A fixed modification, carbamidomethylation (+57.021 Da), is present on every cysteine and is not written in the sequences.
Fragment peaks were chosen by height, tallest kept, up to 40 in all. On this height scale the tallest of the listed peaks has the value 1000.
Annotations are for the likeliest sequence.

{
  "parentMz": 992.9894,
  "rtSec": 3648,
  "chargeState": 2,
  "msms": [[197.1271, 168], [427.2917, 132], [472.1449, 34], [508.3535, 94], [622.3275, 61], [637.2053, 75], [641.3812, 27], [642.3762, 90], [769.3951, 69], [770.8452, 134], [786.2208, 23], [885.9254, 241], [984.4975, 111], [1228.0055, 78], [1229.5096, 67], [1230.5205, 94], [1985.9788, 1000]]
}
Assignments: b2-H2O (197.1271); b4 (427.2917); b5-H2O (508.3535); y5 (622.3275); b6 (641.3812); y6 (769.3951); y13-H2O++ (770.8452); y15++ (885.9254); precursor-NH3++ (984.4975)
Putative peptide: ITVLVDDEETTFEMSKK
Conf.: probable
Could also be: none
Chemical formula: C86H141N19O32S
Share of listed intensity explained: 42%
Bond coverage: 5 of 16
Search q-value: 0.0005
Source protein: Ring-1,2-phenylacetyl-CoA epoxidase subunit PaaE (SAMN05444388_101898, A0A1M5HKE0)
Species: Flavobacterium johnsoniae

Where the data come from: Source organism: Flavobacterium johnsoniae. Sample conditions: medium: CYE medium. The proteins underwent trypsin digestion. Instrument = timsTOF Pro.